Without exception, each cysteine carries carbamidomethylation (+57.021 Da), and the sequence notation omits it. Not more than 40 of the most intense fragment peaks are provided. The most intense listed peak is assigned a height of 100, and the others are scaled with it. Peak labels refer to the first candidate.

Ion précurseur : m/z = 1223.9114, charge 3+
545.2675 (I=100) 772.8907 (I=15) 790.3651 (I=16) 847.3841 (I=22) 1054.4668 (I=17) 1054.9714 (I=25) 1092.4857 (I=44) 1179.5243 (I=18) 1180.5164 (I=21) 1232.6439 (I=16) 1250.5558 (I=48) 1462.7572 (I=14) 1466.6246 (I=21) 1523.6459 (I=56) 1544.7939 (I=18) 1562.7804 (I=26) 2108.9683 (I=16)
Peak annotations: 545.2675 (y5), 790.3651 (y8), 847.3841 (y9), 1092.4857 (y12), 1179.5243 (y13), 1250.5558 (y14), 1466.6246 (y16), 1523.6459 (y17), 1054.4668 (y23^2+), 1232.6439 (b12), 1562.7804 (b16), 1544.7939 (b16-H2O), 772.8907 (b16-H2O^2+), 1054.9714 (y23^2+ M+1)
Hits:
1. LGVPHNQLGSQTGATTPSAESLGSEASGTSGSSAPGESR (confidence 0.90)
Explained intensity: 89%; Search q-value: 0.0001

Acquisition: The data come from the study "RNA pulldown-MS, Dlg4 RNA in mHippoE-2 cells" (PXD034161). Organism: Mus musculus. The digest was prepared with trypsin. The mass spectrometer used for acquisition was Q Exactive HF.